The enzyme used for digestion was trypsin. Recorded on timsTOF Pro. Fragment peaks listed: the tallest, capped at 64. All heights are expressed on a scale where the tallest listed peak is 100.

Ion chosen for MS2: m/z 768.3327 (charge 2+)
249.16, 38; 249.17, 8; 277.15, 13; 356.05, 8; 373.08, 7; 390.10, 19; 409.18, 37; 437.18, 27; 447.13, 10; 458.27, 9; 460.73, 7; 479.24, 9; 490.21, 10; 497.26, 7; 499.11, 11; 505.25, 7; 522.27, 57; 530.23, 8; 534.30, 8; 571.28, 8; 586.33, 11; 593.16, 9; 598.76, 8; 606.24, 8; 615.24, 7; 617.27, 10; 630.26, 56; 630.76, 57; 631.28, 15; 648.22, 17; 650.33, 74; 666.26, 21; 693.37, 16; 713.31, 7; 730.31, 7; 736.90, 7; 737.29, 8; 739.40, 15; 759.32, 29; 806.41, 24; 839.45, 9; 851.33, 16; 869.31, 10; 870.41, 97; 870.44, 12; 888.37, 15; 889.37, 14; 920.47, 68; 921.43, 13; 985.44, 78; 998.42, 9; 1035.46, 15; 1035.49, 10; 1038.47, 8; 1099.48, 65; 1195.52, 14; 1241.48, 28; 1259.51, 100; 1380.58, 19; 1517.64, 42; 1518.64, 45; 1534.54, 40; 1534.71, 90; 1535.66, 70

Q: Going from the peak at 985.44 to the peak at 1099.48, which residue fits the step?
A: Delta = 114.04; match: asparagine (N) (residue mass 114.04).

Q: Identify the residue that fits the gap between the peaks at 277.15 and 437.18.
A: The residue matching the gap of 160.03 is cysteine (C) with carbamidomethylation, residue mass 160.03.

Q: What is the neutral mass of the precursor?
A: 1534.651 Da, where the mass equals 2 times (m/z − 1.00728).

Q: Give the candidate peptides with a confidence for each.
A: YIC(+57.02)NDGYQIM(+15.99)SR - 99%

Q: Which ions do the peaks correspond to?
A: 249.16 -> a2, 277.15 -> b2, 390.10 -> int(C(+57.02)ND), 409.18 -> y3, 437.18 -> b3, 458.27 -> y4-CH4SO, 505.25 -> y4-NH3, 522.27 -> y4, 586.33 -> y5-CH4SO, 630.26 -> y10++, 630.76 -> y10++ iso1, 650.33 -> y5, 666.26 -> b5, 759.32 -> parent-H2O++, 806.41 -> y7-CH4SO, 869.31 -> b7-NH3, 870.41 -> y7, 921.43 -> y8-CH4SO, 985.44 -> y8, 1099.48 -> y9, 1195.52 -> y10-CH4SO, 1241.48 -> y10-H2O, 1259.51 -> y10, 1535.66 -> parent